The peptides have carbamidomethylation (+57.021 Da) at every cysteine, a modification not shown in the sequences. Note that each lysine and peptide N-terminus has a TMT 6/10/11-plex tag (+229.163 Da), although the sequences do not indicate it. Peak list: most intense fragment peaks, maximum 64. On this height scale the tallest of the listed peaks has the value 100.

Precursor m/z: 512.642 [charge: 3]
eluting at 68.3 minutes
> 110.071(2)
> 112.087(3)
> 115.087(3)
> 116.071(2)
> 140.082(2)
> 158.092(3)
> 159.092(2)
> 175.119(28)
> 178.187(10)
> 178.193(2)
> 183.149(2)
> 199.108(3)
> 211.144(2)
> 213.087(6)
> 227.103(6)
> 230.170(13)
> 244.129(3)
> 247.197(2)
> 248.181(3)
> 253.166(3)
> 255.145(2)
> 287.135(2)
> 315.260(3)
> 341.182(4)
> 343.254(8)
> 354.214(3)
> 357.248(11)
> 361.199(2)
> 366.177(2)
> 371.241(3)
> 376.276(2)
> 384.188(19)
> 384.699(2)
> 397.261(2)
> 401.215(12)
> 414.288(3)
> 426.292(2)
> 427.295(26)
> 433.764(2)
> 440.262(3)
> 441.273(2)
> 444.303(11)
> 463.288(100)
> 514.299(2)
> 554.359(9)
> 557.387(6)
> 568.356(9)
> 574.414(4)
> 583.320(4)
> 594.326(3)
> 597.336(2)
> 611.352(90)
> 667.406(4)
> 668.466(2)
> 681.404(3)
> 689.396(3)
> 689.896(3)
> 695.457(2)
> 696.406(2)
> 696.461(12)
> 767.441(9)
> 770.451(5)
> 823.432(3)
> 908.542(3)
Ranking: {"ITLRPDPLPER": "confident, 99%"}
Elemental formula: C66[13C]4H119N18[15N]O19 | Monoisotopic mass: 1534.9034 Da | Bond coverage: 8 of 10 | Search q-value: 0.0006 | From protein: YLP motif-containing protein 1 (YLPM1, P49750) | Taxon: Homo sapiens | Precursor neutral mass: 1534.904 Da
Fragment annotation:
- 175.119: y1 +R
- 401.215: y3 +PE
- 514.299: y4 +L
- 611.352: y5 +P
- 823.432: y7 +PD
- 597.336: y10^2+ +TLR
- 343.254: b1 +I
- 444.303: b2 +T
- 557.387: b3 +L
- 357.248: b4^2+ +R
- 463.288: b6^2+ +PD
- 568.356: b8^2+ +PL
- 681.404: b10^2+ +PE
- 158.092: y1-NH3
- 287.135: y2-NH3
- 384.188: y3-NH3
- 594.326: y5-NH3
- 426.292: b2-H2O
- 696.461: b4-NH3
- 397.261: b5-NH3^2+
- 908.542: b6-NH3
- 315.260: a1
- 183.149: int(PL-CO)
- 199.108: int(PE-CO)
- 211.144: int(PL)
- 213.087: int(PD)
- 227.103: int(PE)
- 371.241: int(TLR)
- 112.087: imm R-NH3
- 230.170: whole tag

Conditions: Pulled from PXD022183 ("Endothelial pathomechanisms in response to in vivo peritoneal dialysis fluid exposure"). The sample originates from Homo sapiens. The protein sample was treated with trypsin for digestion. Note that the data were acquired on Q Exactive with HCD fragmentation.